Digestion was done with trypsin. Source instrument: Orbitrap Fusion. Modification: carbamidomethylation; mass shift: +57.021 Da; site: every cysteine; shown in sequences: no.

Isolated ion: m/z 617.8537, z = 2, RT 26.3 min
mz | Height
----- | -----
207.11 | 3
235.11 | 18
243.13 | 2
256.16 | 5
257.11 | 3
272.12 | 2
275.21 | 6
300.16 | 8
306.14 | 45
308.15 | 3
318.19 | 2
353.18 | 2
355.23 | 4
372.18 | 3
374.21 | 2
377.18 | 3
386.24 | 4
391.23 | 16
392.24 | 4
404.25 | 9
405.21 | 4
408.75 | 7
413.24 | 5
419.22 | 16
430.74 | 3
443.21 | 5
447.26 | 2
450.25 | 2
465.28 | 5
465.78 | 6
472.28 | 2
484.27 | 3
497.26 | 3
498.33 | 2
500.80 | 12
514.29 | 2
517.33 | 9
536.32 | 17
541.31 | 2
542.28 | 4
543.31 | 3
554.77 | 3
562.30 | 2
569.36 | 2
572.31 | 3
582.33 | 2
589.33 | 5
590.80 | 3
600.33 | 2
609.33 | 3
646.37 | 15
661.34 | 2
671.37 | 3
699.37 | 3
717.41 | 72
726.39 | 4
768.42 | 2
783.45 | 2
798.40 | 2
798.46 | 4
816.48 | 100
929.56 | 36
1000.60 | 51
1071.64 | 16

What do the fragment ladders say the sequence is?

Precursor record: m/z 617.8537 | charge 2+ | neutral mass 1233.693 Da.

y-ion ladder, read starting at the C-terminus, from H2O plus a proton (19.018):
y2 275.21: +256.19 = maybe K + K
y3 404.25: +129.04 = E
y(n) 816.48: +412.23 = a gap that this step does not resolve
y(n) 929.56: +113.08 = L/I
y(n) 1000.60: +71.04 = A
y(n) 1071.64: +71.04 = A
Gap between the last y ion and the whole peptide (MH+): 163.06 = Y

From the N-terminus, the b series, with one proton (1.007) as its origin:
b2 235.11: +234.10 = a gap, perhaps A + Y, or F + S, or H + P
b3 306.14: +71.03 = A
b4 419.22: +113.08 = L/I

Sequence with mass gaps: YAAL(412.23 Da)E(256.19 Da). L = Leu or Ile.

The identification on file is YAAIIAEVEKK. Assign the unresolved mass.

IAEV weighs 412.232, for the gap of 412.23.
KK weighs 256.190, for the gap of 256.19.
Whole peptide: calculated 1233.697 Da, measured 1233.693.

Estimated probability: 99%
Identified fragments: 275.21: y2, 404.25: y3, 816.48: y7, 408.75: y7^2, 929.56: y8, 465.28: y8^2, 1000.60: y9, 500.80: y9^2, 1071.64: y10, 536.32: y10^2, 235.11: b2, 306.14: b3, 419.22: b4, 386.24: y3-18, 798.46: y7-18, 207.11: a2, 391.23: a4, 609.33: prec-17^2, 256.16: int(AAI), 300.16: int(AEV), 413.24: int(IAEV)